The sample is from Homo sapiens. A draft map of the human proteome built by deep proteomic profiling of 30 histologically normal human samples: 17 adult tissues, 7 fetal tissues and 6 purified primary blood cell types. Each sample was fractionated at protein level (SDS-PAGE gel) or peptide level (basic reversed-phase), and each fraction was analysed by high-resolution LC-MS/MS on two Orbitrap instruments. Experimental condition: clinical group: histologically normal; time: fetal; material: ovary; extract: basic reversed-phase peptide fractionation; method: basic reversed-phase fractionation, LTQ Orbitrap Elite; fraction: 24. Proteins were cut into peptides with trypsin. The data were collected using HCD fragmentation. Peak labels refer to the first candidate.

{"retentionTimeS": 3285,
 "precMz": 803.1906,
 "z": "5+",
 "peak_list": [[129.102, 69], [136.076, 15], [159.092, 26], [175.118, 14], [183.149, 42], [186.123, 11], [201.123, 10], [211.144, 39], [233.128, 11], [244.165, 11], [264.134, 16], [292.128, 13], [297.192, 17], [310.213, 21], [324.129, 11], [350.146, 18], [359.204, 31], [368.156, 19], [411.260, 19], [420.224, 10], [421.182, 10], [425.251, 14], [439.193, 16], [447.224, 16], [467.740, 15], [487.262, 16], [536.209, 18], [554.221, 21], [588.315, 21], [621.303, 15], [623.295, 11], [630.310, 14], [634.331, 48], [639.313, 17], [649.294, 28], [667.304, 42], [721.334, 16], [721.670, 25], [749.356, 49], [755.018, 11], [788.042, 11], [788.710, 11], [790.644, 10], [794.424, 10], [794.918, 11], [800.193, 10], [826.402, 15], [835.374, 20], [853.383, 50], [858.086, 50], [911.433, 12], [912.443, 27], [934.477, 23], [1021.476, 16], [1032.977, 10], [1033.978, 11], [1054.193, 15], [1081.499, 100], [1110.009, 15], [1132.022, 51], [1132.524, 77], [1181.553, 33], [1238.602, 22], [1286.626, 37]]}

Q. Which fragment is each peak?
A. 175.118 y1 | 359.204 y3 | 487.262 y4 | 634.331 y5 | 749.356 y6 | 934.477 y8 | 467.740 y8 2+ | 911.433 y15 2+ | 1032.977 y17 2+ | 1081.499 y18 2+ | 721.334 y18 3+ | 1132.022 y19 2+ | 755.018 y19 3+ | 1181.553 y20 2+ | 788.042 y20 3+ | 1286.626 y22 2+ | 858.086 y22 3+ | 912.443 y23 3+ | 368.156 b3 | 439.193 b4 | 554.221 b5 | 667.304 b6 | 853.383 b7 | 1021.476 b9 | 639.313 b11 2+ | 350.146 b3-H2O | 421.182 b4-H2O | 536.209 b5-H2O | 649.294 b6-H2O | 835.374 b7-H2O | 630.310 b11-H2O 2+ | 183.149 internal-PL-CO | 186.123 internal-GK | 201.123 internal-VT | 211.144 internal-PL | 264.134 internal-QY-CO | 292.128 internal-QY | 297.192 internal-PAK | 310.213 internal-PLV | 324.129 internal-HAD | 411.260 internal-PLVT | 420.224 internal-KQY | 425.251 internal-PAKQ | 588.315 internal-PAKQY | 136.076 immonium Y | 159.092 immonium W | 721.670 y18 3+ isotope | 1132.524 y19 2+ isotope

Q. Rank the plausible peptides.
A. ETHADLWPAKQYPLVTPNEERNVMEEGKDFQPSR (99%)

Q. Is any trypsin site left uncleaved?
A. Uncut after K10, R21 and K28; total 3.